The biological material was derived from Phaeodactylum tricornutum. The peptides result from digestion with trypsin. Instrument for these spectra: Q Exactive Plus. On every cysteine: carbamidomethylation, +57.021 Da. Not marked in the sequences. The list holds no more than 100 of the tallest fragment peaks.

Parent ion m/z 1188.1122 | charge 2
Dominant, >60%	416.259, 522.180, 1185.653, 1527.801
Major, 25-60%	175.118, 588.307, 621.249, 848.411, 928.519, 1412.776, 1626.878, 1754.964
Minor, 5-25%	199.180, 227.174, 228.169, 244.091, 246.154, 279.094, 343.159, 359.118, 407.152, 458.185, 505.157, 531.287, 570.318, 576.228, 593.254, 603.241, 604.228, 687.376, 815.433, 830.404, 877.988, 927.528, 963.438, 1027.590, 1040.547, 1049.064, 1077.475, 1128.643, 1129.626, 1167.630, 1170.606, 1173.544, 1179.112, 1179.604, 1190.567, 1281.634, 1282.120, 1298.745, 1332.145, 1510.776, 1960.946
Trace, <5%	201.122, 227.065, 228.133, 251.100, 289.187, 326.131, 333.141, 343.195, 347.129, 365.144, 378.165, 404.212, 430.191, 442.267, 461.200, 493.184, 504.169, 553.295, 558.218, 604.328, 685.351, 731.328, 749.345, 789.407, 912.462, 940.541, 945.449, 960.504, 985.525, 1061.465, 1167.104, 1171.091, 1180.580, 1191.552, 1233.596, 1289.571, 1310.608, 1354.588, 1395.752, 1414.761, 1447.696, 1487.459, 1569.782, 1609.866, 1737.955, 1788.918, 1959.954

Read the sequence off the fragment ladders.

Given a precursor m/z of 1188.1122 and a charge of 2+, the neutral mass equals 2374.210 Da.

y series | from C-terminus | start H2O + H+ (19.018):
y1 175.118: +156.100 = R
y2 246.154: +71.036 = A
y4 416.259: +170.105 = a gap consistent with A + V, or G + L/I
y5 531.287: +115.028 = D
y6 588.307: +57.020 = G
y7 687.376: +99.069 = V
y8 815.433: +128.057 = Q
y9 928.519: +113.086 = L/I
y10 1027.590: +99.071 = V
y11 1128.643: +101.053 = T
y12 1185.653: +57.010 = G
y13 1298.745: +113.092 = L/I
y14 1412.776: +114.031 = N
y15 1527.801: +115.025 = D
y16 1626.878: +99.077 = V
y17 1754.964: +128.086 = K
Spacing between the final y ion and MH+: 620.25 = an open gap

Reading from the N-terminal end, the b series starts at a proton (1.007):
b2 279.094: +278.087 = a gap consistent with D + Y, or M + M(+15.99)
b3 407.152: +128.058 = Q
b4 522.180: +115.028 = D
b5 621.249: +99.069 = V
b6 749.345: +128.096 = K
b7 848.411: +99.066 = V
b8 963.438: +115.027 = D
b9 1077.475: +114.037 = N
b10 1190.567: +113.092 = L/I
b ion 1447.696: +257.129 = a gap consistent with A + W, or E + K, or R + T
b ion 1959.954: +512.258 = an open gap

Result: {278.087}QDVKVDNLGTVLQVGD{170.105}AR, incomplete where a mass is shown. Mass does not tell L from I, so L stands for either.

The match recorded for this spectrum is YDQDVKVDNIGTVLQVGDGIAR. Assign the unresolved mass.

- YD: calculated 278.090, observed 278.087
- GI: calculated 170.106, observed 170.105
The peptide's calculated mass is 2374.213 Da.

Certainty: 99%
Annotated peaks: y1 = 175.118; TV internal = 201.122; NI internal = 228.133; VK internal = 228.169; DQ internal = 244.091; y2 = 246.154; a2 = 251.100; b2 = 279.094; QDV internal = 343.159; DVK internal = 343.195; DQD internal = 359.118; b3 = 407.152; y4 = 416.259; DVKV internal = 442.267; DQDV internal = 458.185; b4-18 = 504.169; b4-17 = 505.157; b4 = 522.180; y5 = 531.287; y6 = 588.307; a5 = 593.254; b5-18 = 603.241; b5-17 = 604.228; b5 = 621.249; y7 = 687.376; b6-18 = 731.328; b6 = 749.345; y8 = 815.433; b7-18 = 830.404; b7 = 848.411; y17^2 = 877.988; y18^2 = 927.528; y9 = 928.519; b8 = 963.438; y10 = 1027.590; y20-17^2 = 1040.547; y20^2 = 1049.064; b9 = 1077.475; y11 = 1128.643; y12-18 = 1167.630; b10-17 = 1173.544; p-18^2 = 1179.112; p-17^2 = 1179.604; y12 = 1185.653; b10 = 1190.567; y13 = 1298.745; y14-17 = 1395.752; y14 = 1412.776; b13 = 1447.696; y15-17 = 1510.776; y15 = 1527.801; y16-17 = 1609.866; y16 = 1626.878; y17-17 = 1737.955; y17 = 1754.964; b18 = 1959.954; b18+i = 1960.946